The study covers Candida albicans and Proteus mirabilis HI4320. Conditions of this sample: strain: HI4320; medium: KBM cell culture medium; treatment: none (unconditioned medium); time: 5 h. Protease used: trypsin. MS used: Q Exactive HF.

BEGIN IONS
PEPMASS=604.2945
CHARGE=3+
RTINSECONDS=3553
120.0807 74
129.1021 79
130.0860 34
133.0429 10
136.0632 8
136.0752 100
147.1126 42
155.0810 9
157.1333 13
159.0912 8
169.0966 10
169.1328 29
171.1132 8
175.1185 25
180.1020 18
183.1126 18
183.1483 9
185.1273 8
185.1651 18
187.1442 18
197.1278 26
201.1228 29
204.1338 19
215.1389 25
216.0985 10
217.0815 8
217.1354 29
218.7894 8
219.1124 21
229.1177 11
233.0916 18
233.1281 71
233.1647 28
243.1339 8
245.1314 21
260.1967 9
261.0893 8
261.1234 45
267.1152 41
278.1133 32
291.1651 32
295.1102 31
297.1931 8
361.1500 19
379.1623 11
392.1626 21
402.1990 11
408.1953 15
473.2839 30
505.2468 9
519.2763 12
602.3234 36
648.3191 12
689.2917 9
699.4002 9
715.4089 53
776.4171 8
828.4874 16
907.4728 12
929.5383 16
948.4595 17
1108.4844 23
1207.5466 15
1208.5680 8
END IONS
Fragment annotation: 129.1021 (y1-H2O), 130.0860 (y1-NH3), 133.0429 (Imm-C(cam)), 136.0752 (Imm-Y), 147.1126 (y1), 169.1328 (a2), 197.1278 (b2), 204.1338 (y2), 291.1651 (y3), 392.1626 (int PYM), 402.1990 (y4-H2O), 408.1953 (int YML), 505.2468 (int PYML), 519.2763 (y5), 648.3191 (y6), 776.4171 (y7), 948.4595 (y9), 1108.4844 (y10), 1207.5466 (y11)
Peptide matches:
1. VPYMLVC(cam)GDKEVESGK 99%
Modifications: carbamidomethylation on C7; Formula: C78H127N19O26S2; Monoisotopic mass: 1809.8641 Da; Error: -1.3 ppm; Bonds covered: 10 of 15; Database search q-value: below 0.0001; Neutral mass: 1809.862 Da
Likely interfering peptide: YNTLIEGQLR [z=2] - 175.1185 (y1), 278.1133 (b2), 379.1623 (b3), 473.2839 (y4), 602.3234 (y5), 715.4089 (y6), 828.4874 (y7), 929.5383 (y8)